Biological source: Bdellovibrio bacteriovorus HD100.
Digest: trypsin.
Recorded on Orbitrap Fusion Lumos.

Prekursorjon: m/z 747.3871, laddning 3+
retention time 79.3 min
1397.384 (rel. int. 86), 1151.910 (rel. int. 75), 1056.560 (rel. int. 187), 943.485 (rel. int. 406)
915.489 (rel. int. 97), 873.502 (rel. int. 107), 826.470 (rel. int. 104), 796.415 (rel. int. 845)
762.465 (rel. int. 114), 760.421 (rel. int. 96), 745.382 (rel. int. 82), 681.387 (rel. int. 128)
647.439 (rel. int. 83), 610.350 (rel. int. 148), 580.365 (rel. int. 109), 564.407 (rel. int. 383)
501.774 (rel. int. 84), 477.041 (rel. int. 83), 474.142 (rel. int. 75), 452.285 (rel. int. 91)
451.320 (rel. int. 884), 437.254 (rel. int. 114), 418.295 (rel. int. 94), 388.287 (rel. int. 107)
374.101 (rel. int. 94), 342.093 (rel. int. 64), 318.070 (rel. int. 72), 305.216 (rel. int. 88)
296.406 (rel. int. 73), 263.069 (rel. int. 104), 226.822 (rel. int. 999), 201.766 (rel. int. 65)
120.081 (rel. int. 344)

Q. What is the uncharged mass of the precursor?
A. It comes to 2239.139 Da, via (m/z − 1.00728) × 3.

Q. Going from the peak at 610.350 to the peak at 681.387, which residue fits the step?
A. For a gap of 71.037, the match is alanine (A), with residue mass 71.037.

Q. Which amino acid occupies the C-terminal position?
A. K, lysine.

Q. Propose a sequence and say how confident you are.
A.
1) (+304.21)-FGTADFINDEDM(+15.99)LK(+304.21), almost certain

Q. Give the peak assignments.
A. 451.320 y1, 796.415 b5, 943.485 b6, 564.407 y2, 120.081 imm. F, 1056.560 b7, 610.350 b3, 681.387 b4, 762.465 y4-64, 826.470 y4, 263.069 DM(+15.99) internal, 915.489 a6, 452.285 b1, 305.216 whole tag, 647.439 y3-64

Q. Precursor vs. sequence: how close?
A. theoretical_mz=747.3849; error=+3.0 ppm.

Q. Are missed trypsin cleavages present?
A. Missed cleavages: none.

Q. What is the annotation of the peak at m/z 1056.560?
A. For m/z 1056.560, the assignment is b7: the first 7 residues (FGTADFI), charge 1+.

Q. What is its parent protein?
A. Tyrosine--tRNA ligase (tyrS, Q6MNQ2), residues 13 to 26.